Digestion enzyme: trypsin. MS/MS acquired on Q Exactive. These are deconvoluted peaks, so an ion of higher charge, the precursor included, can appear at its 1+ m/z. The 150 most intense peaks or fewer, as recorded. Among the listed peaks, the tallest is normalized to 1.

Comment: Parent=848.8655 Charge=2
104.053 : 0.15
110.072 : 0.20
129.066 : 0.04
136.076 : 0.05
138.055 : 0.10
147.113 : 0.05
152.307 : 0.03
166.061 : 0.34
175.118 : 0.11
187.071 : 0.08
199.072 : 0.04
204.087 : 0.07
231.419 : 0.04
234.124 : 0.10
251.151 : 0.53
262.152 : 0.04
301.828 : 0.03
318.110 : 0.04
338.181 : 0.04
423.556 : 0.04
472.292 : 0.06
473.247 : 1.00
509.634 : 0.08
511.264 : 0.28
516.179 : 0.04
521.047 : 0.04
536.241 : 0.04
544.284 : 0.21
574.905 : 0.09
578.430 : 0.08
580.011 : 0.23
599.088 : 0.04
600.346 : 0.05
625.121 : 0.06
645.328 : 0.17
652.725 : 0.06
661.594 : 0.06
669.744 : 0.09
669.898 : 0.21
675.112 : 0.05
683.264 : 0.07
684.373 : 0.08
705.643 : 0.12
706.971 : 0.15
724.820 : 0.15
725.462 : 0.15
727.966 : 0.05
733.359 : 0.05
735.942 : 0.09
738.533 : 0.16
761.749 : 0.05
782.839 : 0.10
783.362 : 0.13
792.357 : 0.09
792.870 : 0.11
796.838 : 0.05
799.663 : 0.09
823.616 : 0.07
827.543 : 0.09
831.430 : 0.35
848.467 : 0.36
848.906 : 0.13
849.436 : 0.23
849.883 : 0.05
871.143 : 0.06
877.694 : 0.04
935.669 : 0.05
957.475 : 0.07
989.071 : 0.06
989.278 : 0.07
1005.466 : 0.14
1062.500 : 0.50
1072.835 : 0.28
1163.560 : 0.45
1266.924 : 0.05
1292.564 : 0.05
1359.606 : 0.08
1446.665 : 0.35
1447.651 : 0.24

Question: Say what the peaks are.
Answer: [(473.25, "y5"), (1062.50, "y11"), (1163.56, "y12"), (831.43, "y9"), (544.28, "y6"), (645.33, "y7"), (104.05, "imm. M"), (1005.47, "y10"), (175.12, "y1"), (187.07, "b2"), (1292.56, "y13"), (516.18, "b5-H2O"), (318.11, "b3"), (262.15, "y2")]

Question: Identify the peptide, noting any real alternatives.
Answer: GEMSETGC[+71.0371]VSTAPGGSR (prob. 90%)